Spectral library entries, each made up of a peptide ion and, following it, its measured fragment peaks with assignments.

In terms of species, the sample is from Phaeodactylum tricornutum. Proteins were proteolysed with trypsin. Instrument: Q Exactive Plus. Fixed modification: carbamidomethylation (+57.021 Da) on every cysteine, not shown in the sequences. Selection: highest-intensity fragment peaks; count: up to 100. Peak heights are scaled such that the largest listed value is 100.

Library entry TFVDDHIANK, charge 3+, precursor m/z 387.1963
84.045 30
84.081 52 imm(K-17)
86.097 100 imm(L/I)
87.055 2 imm(N)
88.039 2 imm(D)
91.054 2
98.984 2
101.071 21
102.055 10
110.071 30 imm(H)
112.087 6
115.086 5
120.080 95 imm(F)
127.086 5
129.102 50 y1-18
130.086 18 y1-17
132.080 2
136.061 2
136.075 23
141.065 2
141.102 2
143.117 6
145.096 4
147.112 20 y1
152.056 4
155.081 5
155.117 7
156.075 4
157.132 4 internal IA-28
158.092 7
159.076 2
159.090 4
166.085 11
167.092 4
169.096 5
170.058 2
173.128 11
175.118 29
176.106 6
177.101 6
183.111 2
185.128 2 internal IA
185.164 9
186.123 4
187.107 4 internal VD-28
187.143 2
197.127 2
201.122 5
203.117 5
204.134 2
212.102 2
215.101 4 internal VD
219.148 17 internal FV-28
221.127 66 a2
225.098 2 internal DH-28
226.118 8
230.629 2
244.127 8 y2-17
246.155 2
247.142 2 internal FV
249.122 5 b2
251.147 5 internal HI
253.092 9 internal DH
255.144 2
261.154 5 y2
262.149 2
272.171 8
291.670 2 y5^2
301.128 8
312.175 6
315.686 2
324.845 2
332.192 7 y3
343.206 2
349.181 6 y6^2
350.108 4
363.197 6
366.174 5 internal DHI
368.118 16 internal DDH
406.695 6 y7^2
437.210 2 internal DHIA
439.190 7
442.236 2
445.274 6 y4
451.247 2
453.210 2
456.230 6 y8^2
460.249 16
467.184 8 internal VDDH
469.216 4
481.204 7 internal DDHI
517.290 5
552.242 5
580.263 2
582.337 5 y5
586.295 4
601.295 2
639.307 2
651.309 2
812.389 8 y7
How sure: 99%

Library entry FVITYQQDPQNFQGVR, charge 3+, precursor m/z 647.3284
136.075 98 imm(Y)
143.117 46
147.112 23
158.092 15 y1-17
159.078 8
159.091 59
169.097 7
169.133 8
171.112 8
172.071 15
173.128 14
175.118 85 y1
177.102 23
181.096 14
183.112 9
186.123 18
187.107 8
187.143 16
197.128 23
199.179 16
201.123 32
204.134 17
207.111 15
209.055 18
211.144 7
214.155 22
215.137 34
216.096 8
219.148 77 a2
226.081 8
226.118 23
228.134 18
229.118 17
231.112 7
233.164 15
234.123 7
237.123 16
242.148 31
243.133 7
244.091 9
247.143 54 b2
248.138 28
253.644 8
258.144 8
261.158 16
265.117 9
272.170 15
276.132 23
292.128 16
300.156 8
325.188 7
329.190 26
330.155 33
331.208 25 y3
338.111 8
340.161 7 internal PQN
345.224 16
354.140 9
355.123 16
359.239 9
360.228 9 b3
375.130 8
389.217 18
459.264 18 y4
464.734 16 y8-17^2
466.250 9
473.247 9 y8^2
491.272 14
506.282 86
575.354 8
579.336 7
585.338 20
602.325 8
603.352 68
606.333 36 y5
621.306 7
638.846 19
658.325 9
692.413 8
720.377 49 y6
724.364 18
725.363 18
807.441 18
832.412 8
837.386 15
848.435 17 y7
859.413 8
884.485 7
906.514 22
916.441 9
928.470 9
945.492 100 y8
981.532 30
1017.565 7
1019.587 7
1023.463 8
1034.566 8
1052.562 18
1060.518 8 y9
1152.505 15
How sure: 99%

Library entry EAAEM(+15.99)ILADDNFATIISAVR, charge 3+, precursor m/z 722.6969
155.083 11
157.134 11 internal LA-28
158.092 10 y1-17
159.077 3 internal SA
159.091 16
171.076 4
171.113 11 internal AV
173.092 26 a2
173.128 4 internal IS-28
175.119 54 y1
177.101 4
183.076 13 b2-18
185.128 13 internal LA
185.165 5
187.071 6 internal AD
187.107 6
187.144 22 internal TI-28
189.087 4
197.128 6 internal TI-18
199.071 15
199.179 6 internal IL-28
201.086 14 b2
201.123 11 internal IS
204.134 6
211.144 4
213.087 4
213.159 3
215.139 14 internal TI
217.081 31
217.136 5
227.175 11 internal IL
228.134 3
230.077 10 internal DN
230.113 4
231.059 4 internal DD
234.123 4 internal NF-28
242.149 6
243.135 10
245.130 5
252.099 4
254.149 5
257.161 18 y2-17
258.109 3
261.091 6
262.118 5 internal NF
263.103 4
268.165 5
270.109 13
272.173 5
274.185 4 y2
282.180 3
288.120 6
288.204 3
300.155 11 internal LAD
302.096 4 internal ADD
302.150 3
327.132 4
330.112 5 internal AEM(+15.99)-18
332.127 4
345.104 11 internal DDN
345.226 22 y3
348.122 17 internal AEM(+15.99)
353.144 5
358.214 3
381.139 27
399.150 41
415.185 5 internal LADD
416.142 4 internal ADDN
417.159 4
419.157 5 internal AAEM(+15.99)
443.199 5
446.272 54
472.203 5
512.183 4
529.226 6
530.189 25 b5-18
545.340 100 y5
546.179 4
548.204 12 b5
563.208 10
564.220 4
572.243 4
601.296 5
633.299 4
643.280 16 b6-18
658.424 52 y6
661.285 21 b6
676.301 4
759.471 90 y7
774.375 6 b7
812.493 18 y8-18
830.510 75 y8
845.420 4 b8
846.449 4
920.471 11
977.574 18 y9
1160.607 5
1170.599 4
1321.676 4 y12
1392.728 4 y13
How sure: 99%